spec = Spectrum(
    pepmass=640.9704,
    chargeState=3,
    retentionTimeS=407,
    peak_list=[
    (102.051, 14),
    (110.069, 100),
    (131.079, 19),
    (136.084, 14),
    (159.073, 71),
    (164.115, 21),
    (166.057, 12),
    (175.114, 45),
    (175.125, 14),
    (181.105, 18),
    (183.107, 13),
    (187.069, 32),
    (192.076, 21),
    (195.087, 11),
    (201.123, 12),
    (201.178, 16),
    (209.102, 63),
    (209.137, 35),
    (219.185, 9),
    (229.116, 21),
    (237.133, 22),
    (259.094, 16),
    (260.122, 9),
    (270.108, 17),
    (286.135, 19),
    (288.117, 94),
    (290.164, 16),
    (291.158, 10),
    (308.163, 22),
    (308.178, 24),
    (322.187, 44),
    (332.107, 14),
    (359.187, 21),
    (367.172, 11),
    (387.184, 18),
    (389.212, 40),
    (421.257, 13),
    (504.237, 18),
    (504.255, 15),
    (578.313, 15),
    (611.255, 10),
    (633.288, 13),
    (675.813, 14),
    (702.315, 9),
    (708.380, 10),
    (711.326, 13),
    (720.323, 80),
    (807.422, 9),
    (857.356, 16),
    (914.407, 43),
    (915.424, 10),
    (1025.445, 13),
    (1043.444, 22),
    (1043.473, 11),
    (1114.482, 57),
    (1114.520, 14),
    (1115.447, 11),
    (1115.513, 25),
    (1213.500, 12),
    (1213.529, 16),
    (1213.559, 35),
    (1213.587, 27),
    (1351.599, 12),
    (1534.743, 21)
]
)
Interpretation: TGEVIAHVAEGHSEDVDR [0.99]
PTMs: none | Formula: C79H125N25O31 | Calculated mass: 1919.8973 Da | Bonds covered: 12 of 17 | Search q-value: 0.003
Fragment ions: 110.07 is immonium H | 131.08 is a2 | 195.09 is int(GH) | 260.12 is a3 | 270.11 is b3-18 | 288.12 is b3 | 322.19 is int(IAH) | 387.18 is b4 | 389.21 is y3 | 421.26 is int(VIAH) | 504.24 is y4 | 504.26 is b10(2+) | 633.29 is y5 | 675.81 is y12(2+) | 702.32 is y6-18 | 708.38 is b7 | 711.33 is y13(2+) | 720.32 is y6 | 807.42 is b8 | 914.41 is y8 | 1025.45 is y9-18 | 1043.44 is y9 | 1114.48 is y10 | 1213.56 is y11 | 1534.74 is y14

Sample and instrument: Organism of origin: Arachis hypogaea. The sample: run type: fraction series; material: shell; extract: high-pH reversed-phase peptide fraction; itraq channels: mixed treatment conditions. The proteins had been digested by trypsin. The experiment used TripleTOF 5600 as its mass spectrometer.